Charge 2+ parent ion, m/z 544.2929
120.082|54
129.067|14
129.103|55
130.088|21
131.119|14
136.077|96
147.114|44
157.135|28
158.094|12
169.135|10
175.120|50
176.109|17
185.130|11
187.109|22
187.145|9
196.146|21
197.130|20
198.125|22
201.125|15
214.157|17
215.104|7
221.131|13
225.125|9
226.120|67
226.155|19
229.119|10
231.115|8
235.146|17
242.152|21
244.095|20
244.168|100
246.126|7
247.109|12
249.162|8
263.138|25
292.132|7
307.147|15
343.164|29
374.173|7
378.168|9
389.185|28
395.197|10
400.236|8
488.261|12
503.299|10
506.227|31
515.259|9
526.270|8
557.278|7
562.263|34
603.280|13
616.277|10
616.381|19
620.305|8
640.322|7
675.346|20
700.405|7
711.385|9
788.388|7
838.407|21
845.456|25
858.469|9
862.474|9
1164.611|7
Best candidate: PQYVDQIPK
Posterior probability: 70%
Annotation:
| m/z | ion |
|---|---|
| 147.114 | y1+ |
| 244.168 | y2+ |
| 862.474 | y7+ |
| 226.120 | b2+ |
| 389.185 | b3+ |
| 603.280 | b5+ |
| 129.103 | y1-H2O+ |
| 130.088 | y1-NH3+ |
| 226.155 | y2-H2O+ |
| 845.456 | y7-NH3+ |
| 198.125 | a2+ |
| 343.164 | internal-VDQ |
| 378.168 | internal-YVD |
| 506.227 | internal-QYVD |
| 136.077 | Imm-Y |

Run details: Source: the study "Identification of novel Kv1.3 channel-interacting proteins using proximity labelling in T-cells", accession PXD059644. Source species: Homo sapiens. Proximity-labelling proteomics to find proteins interacting with the Kv1.3 potassium channel in Jurkat T cells. TurboID was fused to the N or C terminus of Kv1.3, or to a C-terminal fusion lacking the PDZ-binding motif, and stably expressed. Biotinylated proteins (streptavidin pull-down) and whole-cell proteomes were compared with untransduced control cells (n=3 per group). Experimental condition: strain: Jurkat clone E6-1; material: cells; medium: RPMI-1640 with 10% FBS. Proteolysis was carried out with trypsin. These spectra were measured on Q Exactive. Processing: isotope clusters collapsed and converted to charge 1; other peaks left as measured.